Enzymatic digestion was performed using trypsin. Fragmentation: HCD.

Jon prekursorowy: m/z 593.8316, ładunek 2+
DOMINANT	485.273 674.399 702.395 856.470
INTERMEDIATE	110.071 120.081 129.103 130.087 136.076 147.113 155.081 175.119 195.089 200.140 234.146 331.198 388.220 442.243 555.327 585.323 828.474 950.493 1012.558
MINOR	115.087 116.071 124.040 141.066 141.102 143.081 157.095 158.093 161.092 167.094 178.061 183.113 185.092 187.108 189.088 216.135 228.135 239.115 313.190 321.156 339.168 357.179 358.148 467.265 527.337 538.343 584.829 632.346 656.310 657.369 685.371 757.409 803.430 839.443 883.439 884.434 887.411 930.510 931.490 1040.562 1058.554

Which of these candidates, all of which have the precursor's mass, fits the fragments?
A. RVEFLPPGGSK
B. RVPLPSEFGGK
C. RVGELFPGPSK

RVGELFPGPSK, choice C. b and y ion matches: 4 for A, 3 for B and 12 for C.

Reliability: very high
Marked peaks: 702.395 (b6); 856.470 (b8); 485.273 (y5); 674.399 (a6); 129.103 (y1-18); 331.198 (y3); 147.113 (y1); 120.081 (Imm-F); 555.327 (b5); 130.087 (y1-17); 388.220 (y4); 234.146 (y2); 828.474 (a8); 442.243 (b4); 585.323 (precursor-17^2+); 155.081 (int PG); 1012.558 (y10-18); 584.829 (precursor-18^2+); 1040.562 (b10); 467.265 (y5-18); 313.190 (y3-18); 685.371 (b6-17); 216.135 (y2-18); 839.443 (b8-17); 185.092 (int PS); 632.346 (y6); 339.168 (int PGPS); 931.490 (y9)